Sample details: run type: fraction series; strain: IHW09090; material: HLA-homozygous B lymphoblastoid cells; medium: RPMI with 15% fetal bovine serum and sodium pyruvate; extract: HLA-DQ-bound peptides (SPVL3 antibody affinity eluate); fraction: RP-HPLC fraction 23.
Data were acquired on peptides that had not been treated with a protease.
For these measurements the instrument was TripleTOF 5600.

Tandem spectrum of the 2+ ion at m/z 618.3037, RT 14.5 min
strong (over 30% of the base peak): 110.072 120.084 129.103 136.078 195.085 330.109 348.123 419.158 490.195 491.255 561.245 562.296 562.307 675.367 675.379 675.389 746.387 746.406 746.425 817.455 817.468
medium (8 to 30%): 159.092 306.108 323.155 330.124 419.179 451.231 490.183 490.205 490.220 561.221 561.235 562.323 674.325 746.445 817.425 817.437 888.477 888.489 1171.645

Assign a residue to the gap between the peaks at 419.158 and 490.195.
The match is alanine (A): gap 71.037, residue mass 71.037.

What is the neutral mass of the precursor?
By the relation M = (m/z − 1.00728) × 2, M is 1234.593 Da.

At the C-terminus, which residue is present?
Alanine, symbol A.

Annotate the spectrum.
y5+ 491.26, y6+ 562.30, y7+ 675.38, y8+ 746.43, y9+ 817.46, y10+ 888.49, b3+ 348.12, b4+ 419.16, b5+ 490.20, b6+ 561.24, b7+ 674.33, b3-H2O+ 330.11

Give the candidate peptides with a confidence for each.
[Acetyl]-ASM[Oxidation]AAAIAASRSA - 0.99

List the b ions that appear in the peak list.
b3, b4, b5, b6 and b7.

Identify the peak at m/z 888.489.
The peak at m/z 888.489 is assigned to y10+, which represents the last 10 residues (AAAIAASRSA), charge 1+.